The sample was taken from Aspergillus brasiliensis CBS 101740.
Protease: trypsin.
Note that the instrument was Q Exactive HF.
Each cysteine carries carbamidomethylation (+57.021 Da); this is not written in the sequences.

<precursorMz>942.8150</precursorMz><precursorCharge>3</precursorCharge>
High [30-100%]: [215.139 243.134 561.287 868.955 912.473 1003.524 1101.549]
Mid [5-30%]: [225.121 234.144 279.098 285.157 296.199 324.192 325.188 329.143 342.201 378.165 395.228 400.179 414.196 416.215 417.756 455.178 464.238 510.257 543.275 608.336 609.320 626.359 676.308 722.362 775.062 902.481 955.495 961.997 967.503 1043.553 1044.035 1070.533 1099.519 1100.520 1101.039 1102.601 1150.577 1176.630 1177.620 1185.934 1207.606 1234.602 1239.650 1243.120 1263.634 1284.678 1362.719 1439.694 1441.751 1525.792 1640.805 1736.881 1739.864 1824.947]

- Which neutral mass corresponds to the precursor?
  In daltons, 2825.423, from (m/z − 1.00728) × 3.

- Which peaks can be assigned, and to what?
  215.14 → a2
225.12 → b2-H2O
234.14 → y2
243.13 → b2
279.10 → DY internal
285.16 → VAN internal
324.19 → b3-H2O
329.14 → NVD internal
342.20 → b3
378.17 → VDY internal
395.23 → b4-H2O
400.18 → ANVD internal
464.24 → y4
510.26 → b5-NH3
543.28 → y5-H2O
561.29 → y5
608.34 → b6-H2O
609.32 → b6-NH3
626.36 → b6
676.31 → y6
868.96 → y16 2+
902.48 → y8
912.47 → b17 2+
962.00 → y18 2+
1003.52 → b9
1043.55 → y19 2+
1101.04 → y20 2+
1101.55 → y20 2+ iso1
1102.60 → y10
1150.58 → y21 2+
1207.61 → y22 2+
1234.60 → y23-NH3 2+
1239.65 → y11
1243.12 → y23 2+
1736.88 → y16

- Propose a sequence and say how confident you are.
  {"ELVANVDYVSPEGTLHVTLLDPTESK": "99%"}

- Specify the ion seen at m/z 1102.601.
  That's y10 at m/z 1102.601, in other words the last 10 residues (VTLLDPTESK), charge 1+.